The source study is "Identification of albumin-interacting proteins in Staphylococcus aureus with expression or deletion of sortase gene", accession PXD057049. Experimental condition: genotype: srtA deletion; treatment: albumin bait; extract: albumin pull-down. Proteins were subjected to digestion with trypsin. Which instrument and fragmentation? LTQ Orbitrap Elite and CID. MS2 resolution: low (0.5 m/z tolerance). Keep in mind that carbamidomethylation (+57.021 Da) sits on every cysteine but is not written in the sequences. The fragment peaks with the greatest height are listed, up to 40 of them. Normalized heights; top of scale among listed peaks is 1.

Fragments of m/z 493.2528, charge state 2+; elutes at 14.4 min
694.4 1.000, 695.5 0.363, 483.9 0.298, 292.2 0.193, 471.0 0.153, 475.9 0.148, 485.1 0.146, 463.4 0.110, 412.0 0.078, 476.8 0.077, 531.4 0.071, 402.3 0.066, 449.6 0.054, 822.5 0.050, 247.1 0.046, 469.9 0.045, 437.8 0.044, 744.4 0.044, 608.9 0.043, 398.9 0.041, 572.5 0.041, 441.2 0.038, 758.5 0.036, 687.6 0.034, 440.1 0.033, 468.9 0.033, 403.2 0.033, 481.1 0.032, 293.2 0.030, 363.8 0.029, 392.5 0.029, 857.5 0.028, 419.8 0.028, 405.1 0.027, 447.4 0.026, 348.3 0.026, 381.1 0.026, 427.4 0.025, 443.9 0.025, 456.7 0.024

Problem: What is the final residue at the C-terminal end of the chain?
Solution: Lysine, symbol K.

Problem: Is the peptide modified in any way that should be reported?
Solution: None.

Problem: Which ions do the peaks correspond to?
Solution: 402.3 -> y4; 531.4 -> y5 +E; 694.4 -> y6 +Y; 292.2 -> b2 +YK; 695.5 -> y6 iso1

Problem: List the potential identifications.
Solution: YKYETGPK (secure, 99%)

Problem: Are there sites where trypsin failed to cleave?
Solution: 1, C-terminal to K2.

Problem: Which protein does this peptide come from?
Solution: Lipoteichoic acid synthase (ltaS, Q99VQ4), residues 634 to 641.